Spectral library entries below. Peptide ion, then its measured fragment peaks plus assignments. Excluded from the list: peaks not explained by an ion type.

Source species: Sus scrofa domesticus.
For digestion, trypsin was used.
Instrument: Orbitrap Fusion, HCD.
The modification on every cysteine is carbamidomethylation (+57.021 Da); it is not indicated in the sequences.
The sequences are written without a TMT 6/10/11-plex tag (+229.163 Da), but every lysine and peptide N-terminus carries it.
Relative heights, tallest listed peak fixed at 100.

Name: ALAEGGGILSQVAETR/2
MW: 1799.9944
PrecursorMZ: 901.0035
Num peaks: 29
158.092 8 y1-NH3
175.119 43 y1
230.170 100 tag ion
259.140 13 y2-NH3
273.212 32 a1
276.166 49 y2
301.207 92 b1
386.296 19 a2
414.291 65 b2
485.328 39 b3
575.317 21 y5
586.375 10 a4
614.370 40 b4
671.391 12 b5
728.412 9 b6
785.434 43 b7
790.403 14 y7
870.520 8 a8
891.997 19 precursor-H2O++
898.517 40 b8
903.486 13 y8
1011.600 18 b9
1098.631 12 b10
1130.612 11 y11
1187.633 38 y12
1226.690 8 b11
1316.676 20 y13
1387.713 22 y14
1500.795 14 y15
Estimated confidence: high, 99%

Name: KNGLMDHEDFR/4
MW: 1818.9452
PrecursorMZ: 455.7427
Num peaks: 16
102.055 6 imm E
110.071 100 imm H
112.087 4 imm R-NH3
120.081 16 imm F
158.093 6 y1-NH3
175.119 33 y1
230.170 61 tag ion
305.161 6 y2-NH3
322.187 46 y2
379.750 15 b3++
436.291 11 b4++
437.213 6 y3
501.811 4 b5++
559.325 20 b6++
566.256 8 y4
703.313 7 y5
Estimated confidence: high, 99%

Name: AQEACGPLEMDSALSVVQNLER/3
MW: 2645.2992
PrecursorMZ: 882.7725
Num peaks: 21
175.119 29 y1
183.149 17 internal-PL-CO
211.144 10 internal-PL
230.170 76 tag ion
304.162 9 y2
340.187 18 internal-PLE
429.265 13 b2
531.290 11 y4
558.308 26 b3
629.345 32 b4
659.347 19 y5
758.414 43 y6
761.380 10 a5
789.375 48 b5
846.396 100 b6
857.483 24 y7
944.513 61 y8
1056.533 27 b8
1057.591 21 y9
1185.570 17 b9
1215.663 10 y11
Estimated confidence: high, 99%

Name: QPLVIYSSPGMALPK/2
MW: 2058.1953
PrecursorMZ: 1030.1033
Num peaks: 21
136.075 6 imm Y
183.149 6 internal-PL-CO
211.144 9 internal-PL
230.170 85 tag ion
310.212 13 internal-PLV
330.234 26 a1
358.229 64 b1
376.276 25 y1
455.282 7 b2
473.328 100 y2
540.370 7 a3
568.366 25 b3
586.412 15 y3
639.439 7 y4-H2O
657.448 6 y4
667.433 37 b4
780.518 22 b5
942.564 18 y7
1116.627 7 y9
1117.640 7 b8
1279.687 6 y10
Estimated confidence: high, 99%

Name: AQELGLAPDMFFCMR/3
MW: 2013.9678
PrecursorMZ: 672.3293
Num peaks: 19
120.080 29 imm F
175.118 18 y1
185.092 12 internal-PD-CO
213.086 30 internal-PD
230.170 41 tag ion
301.207 10 b1
344.127 9 internal-PDM
429.265 14 b2
466.190 7 y3
530.314 9 a3
558.308 38 b3
613.257 13 y4
728.413 100 b5
760.325 13 y5
841.497 29 b6
891.366 26 y6
912.534 10 b7
1006.394 14 y7
1103.445 24 y8
Estimated confidence: high, 99%

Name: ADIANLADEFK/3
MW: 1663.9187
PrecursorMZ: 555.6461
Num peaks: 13
120.081 11 imm F
230.170 30 tag ion
376.275 64 y1
416.234 33 b2
523.344 39 y2
529.318 42 b3
600.355 43 b4
652.386 16 y3
686.403 15 a5
714.398 100 b5
767.412 29 y4
827.480 7 b6
838.449 11 y5
Estimated confidence: high, 99%